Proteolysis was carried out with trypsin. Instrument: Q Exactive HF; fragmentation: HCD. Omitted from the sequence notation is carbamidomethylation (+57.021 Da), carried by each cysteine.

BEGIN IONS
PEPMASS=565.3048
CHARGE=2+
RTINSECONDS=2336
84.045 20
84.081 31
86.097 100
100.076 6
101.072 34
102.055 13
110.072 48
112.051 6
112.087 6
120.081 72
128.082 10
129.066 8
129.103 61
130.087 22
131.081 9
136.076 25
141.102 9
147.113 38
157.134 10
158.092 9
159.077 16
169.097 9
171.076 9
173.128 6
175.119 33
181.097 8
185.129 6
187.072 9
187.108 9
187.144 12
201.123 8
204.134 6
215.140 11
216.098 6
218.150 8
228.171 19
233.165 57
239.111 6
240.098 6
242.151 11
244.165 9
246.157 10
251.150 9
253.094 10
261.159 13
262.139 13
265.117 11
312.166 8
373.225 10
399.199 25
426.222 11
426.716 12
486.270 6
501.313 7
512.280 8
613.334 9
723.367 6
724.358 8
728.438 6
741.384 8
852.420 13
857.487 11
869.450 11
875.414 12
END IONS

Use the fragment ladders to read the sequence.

The precursor ion at m/z 565.3048 carries charge 2+, so its neutral mass is 1128.595 Da.

y series | from C-terminus | start H2O + H+ (19.018):
y1 147.113: +128.095 = K
y2 262.139: +115.026 = D
y3 399.199: +137.060 = H
y4 512.280: +113.081 = L/I
y5 613.334: +101.054 = T
y6 741.384: +128.050 = Q
y7 869.450: +128.066 = Q
From the last y ion to the intact peptide (MH+): 260.15 = maybe F + L/I; order not shown

Together the steps give <260.15>QQTLHDK, with each open stretch written as its mass. Leu and Ile weigh the same, so both are written L.

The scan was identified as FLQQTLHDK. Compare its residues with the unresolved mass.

260.15 = FL (calculated 260.152)
Its calculated mass is 1128.593 Da, and the precursor gives 1128.595.

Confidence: 99%
Peak identities:
imm(L/I)	86.097
imm(F)	120.081
y_1-H2O+	129.103
a_2+	233.165
imm(H)	110.072
y_1+	147.113
imm(Q)	101.072
imm(K-NH3)	84.081
y_3+	399.199
y_1-NH3+	130.087
imm(Q-NH3)	84.045
b_2+	261.159
y_7-NH3+	852.420
y_2+	262.139
y_7-NH3++	426.716
TL-CO internal	187.144
TL internal	215.140
b_7-NH3++	426.222
y_7+	869.450
LQ internal	242.151
HD internal	253.094
y_5+	613.334
LH internal	251.150
y_6-NH3+	724.358
y_4+	512.280
y_6+	741.384
y_6-H2O+	723.367